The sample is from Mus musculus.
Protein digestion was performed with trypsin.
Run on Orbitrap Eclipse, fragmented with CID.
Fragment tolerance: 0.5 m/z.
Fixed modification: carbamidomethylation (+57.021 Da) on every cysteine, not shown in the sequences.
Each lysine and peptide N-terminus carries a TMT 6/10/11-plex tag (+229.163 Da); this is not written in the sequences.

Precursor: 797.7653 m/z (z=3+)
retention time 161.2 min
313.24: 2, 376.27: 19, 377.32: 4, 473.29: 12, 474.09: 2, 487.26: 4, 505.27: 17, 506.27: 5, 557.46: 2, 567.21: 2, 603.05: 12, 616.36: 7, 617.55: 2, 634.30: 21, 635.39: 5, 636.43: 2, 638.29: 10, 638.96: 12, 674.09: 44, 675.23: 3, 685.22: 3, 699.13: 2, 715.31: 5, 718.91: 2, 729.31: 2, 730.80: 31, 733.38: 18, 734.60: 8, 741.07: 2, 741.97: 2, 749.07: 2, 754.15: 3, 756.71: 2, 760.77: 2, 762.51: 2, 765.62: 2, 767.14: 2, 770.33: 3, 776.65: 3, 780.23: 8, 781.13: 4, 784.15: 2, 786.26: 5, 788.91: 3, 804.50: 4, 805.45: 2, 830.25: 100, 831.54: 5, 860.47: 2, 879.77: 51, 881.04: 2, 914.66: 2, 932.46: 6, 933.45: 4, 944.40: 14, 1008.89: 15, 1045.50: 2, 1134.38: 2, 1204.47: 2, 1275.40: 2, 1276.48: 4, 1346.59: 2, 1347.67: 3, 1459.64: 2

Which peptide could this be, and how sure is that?
LEETSACLAAALQAVEEK
P(correct): 99%

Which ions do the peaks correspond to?
y1 (376.27), y1 iso1 (377.32), y2-H2O (487.26), y2 (505.27), y2 iso1 (506.27), b9++ (603.05), y3-H2O (616.36), y3-H2O iso1 (617.55), y3 (634.30), y3 iso1 (635.39), b10++ (638.29), b11++ (674.09), y4-H2O (715.31), b12++ (730.80), y4 (733.38), y5 (804.50), y5 iso1 (805.45), b14++ (830.25), b15++ (879.77), y6 (932.46), y6 iso1 (933.45), b16++ (944.40), b17++ (1008.89), y7 (1045.50), b9 (1204.47), b11 (1346.59), b12 (1459.64)

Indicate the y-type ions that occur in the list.
y1, y2, y3, y4, y5, y6 and y7.

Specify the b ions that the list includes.
b9, b10, b11, b12, b14, b15, b16 and b17.

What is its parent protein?
Caskin-1 (Caskin1, Q6P9K8), residues 1372 to 1389.

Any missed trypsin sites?
No site was missed.